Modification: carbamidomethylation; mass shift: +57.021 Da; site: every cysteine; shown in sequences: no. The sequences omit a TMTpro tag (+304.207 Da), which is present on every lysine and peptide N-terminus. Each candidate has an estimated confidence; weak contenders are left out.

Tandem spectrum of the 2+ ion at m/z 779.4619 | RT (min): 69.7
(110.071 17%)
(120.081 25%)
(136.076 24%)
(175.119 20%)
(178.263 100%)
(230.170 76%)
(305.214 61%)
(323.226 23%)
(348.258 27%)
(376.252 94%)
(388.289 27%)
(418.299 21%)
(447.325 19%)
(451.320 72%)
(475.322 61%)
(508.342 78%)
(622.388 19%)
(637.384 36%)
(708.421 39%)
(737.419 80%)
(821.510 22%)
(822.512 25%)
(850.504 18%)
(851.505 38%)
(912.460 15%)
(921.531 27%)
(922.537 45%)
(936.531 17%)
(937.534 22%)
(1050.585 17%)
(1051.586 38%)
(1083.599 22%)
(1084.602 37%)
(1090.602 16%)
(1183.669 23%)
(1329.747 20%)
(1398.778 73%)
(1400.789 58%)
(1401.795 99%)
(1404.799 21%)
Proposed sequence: AVFDLAEGK [very high]
Molecular formula: C59[13C]14H118N12[15N]4O20; Intensity explained: 47%; Bonds covered: 8 of 8; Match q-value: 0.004; From protein: Myomesin 2 (Myom2, Q14BI5); Residues: 571-579; Measured neutral mass: 1556.909 Da; Cleavage: one end was not made by the enzyme
Interpreted peaks: 451.320 y1 | 508.342 y2 | 637.384 y3 | 708.421 y4 | 821.510 y5 | 936.531 y6 | 1083.599 y7 | 376.252 b1 | 475.322 b2 | 622.388 b3 | 737.419 b4 | 850.504 b5 | 921.531 b6 | 1050.585 b7 | 348.258 a1 | 447.325 a2 | 120.081 immonium F | 305.214 intact tag

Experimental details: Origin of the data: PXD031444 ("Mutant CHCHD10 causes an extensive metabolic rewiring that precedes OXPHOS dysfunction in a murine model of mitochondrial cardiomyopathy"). Sample origin: Mus musculus. The enzyme used for digestion was trypsin. The peptide ions were fragmented by HCD; the mass spectrometer was Orbitrap Fusion Lumos.